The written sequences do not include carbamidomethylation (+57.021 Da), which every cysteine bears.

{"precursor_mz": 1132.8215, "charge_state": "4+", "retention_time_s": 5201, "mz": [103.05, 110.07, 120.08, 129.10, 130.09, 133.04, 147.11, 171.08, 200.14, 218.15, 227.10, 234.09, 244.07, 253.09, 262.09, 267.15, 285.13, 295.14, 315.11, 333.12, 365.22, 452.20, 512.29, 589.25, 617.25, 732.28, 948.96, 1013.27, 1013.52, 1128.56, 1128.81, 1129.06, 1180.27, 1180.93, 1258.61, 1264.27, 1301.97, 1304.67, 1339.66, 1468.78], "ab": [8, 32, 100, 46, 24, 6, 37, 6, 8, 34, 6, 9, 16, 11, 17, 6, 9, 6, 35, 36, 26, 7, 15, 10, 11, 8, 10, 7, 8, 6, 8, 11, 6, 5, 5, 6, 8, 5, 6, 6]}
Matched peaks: 147.11 is y1, 218.15 is y2, 365.22 is y3, 512.29 is y4, 1304.67 is y31^3, 262.09 is b2, 333.12 is b3, 617.25 is b5, 732.28 is b6, 1264.27 is b30^3, 1301.97 is b31^3, 1339.66 is b32^3, 129.10 is y1-H2O, 130.09 is y1-NH3, 200.14 is y2-H2O, 244.07 is b2-H2O, 315.11 is b3-H2O, 133.04 is a1, 234.09 is a2, 589.25 is a5, 1128.56 is precursor-NH3^4, 227.10 is int(PE), 253.09 is int(HD), 267.15 is int(FF-CO), 285.13 is int(FH), 295.14 is int(FF), 110.07 is immonium H, 120.08 is immonium F, 1128.81 is precursor-NH3^4+i, 1129.06 is precursor-NH3^4+2i
Hits:
* CTAFHDNEETFLKKYLYEIARRHPYFYAPELLFFAK (confidence 90%)
Formula: C216H307N51O55S
Precursor mass error: +1.2 ppm
Share of listed intensity explained: 89%
Cleavages seen: 10 of 35
Protein: Albumin (ALB, P02768)
Protein positions: 148-183
Neutral mass: 4527.257 Da
Order taken from the database: C1-T2, F4-H5, N7-E30

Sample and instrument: The sample under study is from Homo sapiens. Sample details: material: peripheral blood mononuclear cell culture supernatant; treatment: untreated control; extract: secreted proteins; method: Q Exactive shotgun proteomics. Precursor fragmentation: HCD.